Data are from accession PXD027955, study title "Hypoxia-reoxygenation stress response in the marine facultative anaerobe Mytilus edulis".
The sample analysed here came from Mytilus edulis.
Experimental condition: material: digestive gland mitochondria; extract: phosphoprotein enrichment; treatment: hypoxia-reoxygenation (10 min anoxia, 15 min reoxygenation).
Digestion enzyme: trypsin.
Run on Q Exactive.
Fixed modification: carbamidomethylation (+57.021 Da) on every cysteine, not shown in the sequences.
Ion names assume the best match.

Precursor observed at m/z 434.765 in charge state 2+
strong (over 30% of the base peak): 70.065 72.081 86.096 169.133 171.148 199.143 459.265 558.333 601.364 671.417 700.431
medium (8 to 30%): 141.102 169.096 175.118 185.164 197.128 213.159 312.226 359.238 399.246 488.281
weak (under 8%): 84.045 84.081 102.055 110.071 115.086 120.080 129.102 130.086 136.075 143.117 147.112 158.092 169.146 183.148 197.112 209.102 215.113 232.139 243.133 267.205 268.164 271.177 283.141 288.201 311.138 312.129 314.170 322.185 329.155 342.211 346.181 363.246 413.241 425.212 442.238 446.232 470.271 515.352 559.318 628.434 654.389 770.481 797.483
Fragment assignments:
- y(1), 175.118
- y(2), 288.201
- y(3), 359.238
- y(4), 488.281
- y(5), 601.364
- y(6), 700.431
- y(7), 797.483
- y(7) 2+, 399.246
- b(2), 169.096
- b(3), 268.164
- y(1)-NH3, 158.092
- y(2)-NH3, 271.177
- y(3)-NH3, 342.211
- y(4)-H2O, 470.271
- a(2), 141.102
- internal PV-CO, 169.133
- internal VI-CO, 185.164
- internal PV, 197.128
- internal VI, 213.159
- internal IE, 243.133
- internal IEA, 314.170
- imm P, 70.065
- imm V, 72.081
- imm E-H2O, 84.045
- imm L/I, 86.096
- imm E, 102.055
Call: APVIEALR (firm)
Chemical formula: C39H69N11O11
Explained intensity: 59%
Source protein: RP-L10e (MEDL_14295, A0A8S3QUV2)
Location: 146-153
Protein's organism: Mytilus edulis
Order not fixed by the main ion series: none